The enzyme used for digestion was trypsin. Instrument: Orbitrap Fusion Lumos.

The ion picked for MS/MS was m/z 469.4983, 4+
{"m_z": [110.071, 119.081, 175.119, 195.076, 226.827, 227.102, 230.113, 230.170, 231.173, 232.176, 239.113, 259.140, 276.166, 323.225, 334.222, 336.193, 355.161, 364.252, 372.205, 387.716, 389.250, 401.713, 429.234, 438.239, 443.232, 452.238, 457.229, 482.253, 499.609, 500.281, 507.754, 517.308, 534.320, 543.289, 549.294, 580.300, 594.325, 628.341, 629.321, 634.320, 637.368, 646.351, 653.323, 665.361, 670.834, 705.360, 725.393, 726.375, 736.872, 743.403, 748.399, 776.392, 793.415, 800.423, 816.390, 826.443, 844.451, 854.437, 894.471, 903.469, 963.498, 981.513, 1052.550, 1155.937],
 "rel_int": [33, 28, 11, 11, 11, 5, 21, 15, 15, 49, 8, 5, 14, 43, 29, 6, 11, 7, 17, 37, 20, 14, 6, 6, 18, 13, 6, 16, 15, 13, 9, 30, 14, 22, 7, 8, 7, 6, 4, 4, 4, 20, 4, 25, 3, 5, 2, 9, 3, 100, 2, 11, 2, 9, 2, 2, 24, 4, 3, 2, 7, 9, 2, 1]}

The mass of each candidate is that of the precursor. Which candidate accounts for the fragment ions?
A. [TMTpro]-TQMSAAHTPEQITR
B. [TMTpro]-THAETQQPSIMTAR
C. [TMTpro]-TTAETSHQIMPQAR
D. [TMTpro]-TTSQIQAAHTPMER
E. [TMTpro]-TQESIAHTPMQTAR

A

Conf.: 99%
Identified fragments: y_1+ at 175.12 | y_2+ at 276.17 | y_3+ at 389.25 | y_4+ at 517.31 | y_5+ at 646.35 | y_6+ at 743.40 | y_6++ at 372.21 | y_7+ at 844.45 | y_8+ at 981.51 | y_9+ at 1052.55 | b_2+ at 534.32 | b_3+ at 665.36 | b_6+ at 894.47 | y_2-NH3+ at 259.14 | y_4-NH3+ at 500.28 | y_5-H2O+ at 628.34 | y_5-NH3+ at 629.32 | y_6-H2O+ at 725.39 | y_6-NH3+ at 726.38 | y_7-H2O+ at 826.44 | y_8-H2O+ at 963.50 | y_8-H2O++ at 482.25 | b_7-NH3++ at 507.75 | b_10-H2O++ at 670.83 | a_3+ at 637.37 | PE internal at 227.10 | SAA internal at 230.11 | HT internal at 239.11 | PEQ internal at 355.16 | H immonium at 110.07